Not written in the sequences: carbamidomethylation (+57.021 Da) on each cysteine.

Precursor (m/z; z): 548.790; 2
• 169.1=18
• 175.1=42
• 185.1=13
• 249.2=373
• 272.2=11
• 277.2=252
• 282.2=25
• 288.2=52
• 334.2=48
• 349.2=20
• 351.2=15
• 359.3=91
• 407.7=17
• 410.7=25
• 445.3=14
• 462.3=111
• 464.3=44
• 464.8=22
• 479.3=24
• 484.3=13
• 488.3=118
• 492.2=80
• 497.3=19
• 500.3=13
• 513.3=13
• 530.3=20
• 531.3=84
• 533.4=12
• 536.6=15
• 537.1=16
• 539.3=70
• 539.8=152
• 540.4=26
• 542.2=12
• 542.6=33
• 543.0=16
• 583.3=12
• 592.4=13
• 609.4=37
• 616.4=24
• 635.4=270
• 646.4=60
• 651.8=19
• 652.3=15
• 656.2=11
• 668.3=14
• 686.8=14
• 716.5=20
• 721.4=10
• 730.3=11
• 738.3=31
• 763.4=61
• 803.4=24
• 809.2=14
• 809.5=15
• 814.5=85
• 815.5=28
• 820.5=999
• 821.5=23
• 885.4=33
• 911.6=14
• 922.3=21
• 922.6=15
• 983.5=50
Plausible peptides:
1. LYGQFEALR (99%)
Formula: C51H77N13O14 | Share of listed intensity explained: 73% | Bond coverage: 8 of 8 | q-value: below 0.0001 | Protein: Uncharacterized protein (AB1Y20_003363, A0AB34JEC5) | Species: Prymnesium parvum | Neutral mass: 1095.565 Da | Order taken from the database: none
Peak annotations:
m/z 820.5: y7
m/z 249.2: a2
m/z 635.4: y5
m/z 277.2: b2
m/z 539.8: precursor-H2O++
m/z 488.3: y4
m/z 462.3: b4
m/z 359.3: y3
m/z 492.2: y8++
m/z 763.4: y6
m/z 288.2: y2
m/z 983.5: y8
m/z 334.2: b3
m/z 175.1: y1
m/z 609.4: b5
m/z 738.3: b6
m/z 410.7: y7++
m/z 803.4: y7-NH3
m/z 821.5: y7 M+1

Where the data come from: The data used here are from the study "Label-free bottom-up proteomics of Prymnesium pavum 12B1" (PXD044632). Species of origin: Prymnesium parvum. Recorded for this sample: strain: 12B1; material: lyophilized cell pellet; extract: tryptic peptides (urea/SDS lysate). The digest was prepared with trypsin. Instrument = Orbitrap Fusion; fragmentation = CID. The fragment scans are low resolution (about ±0.5 m/z).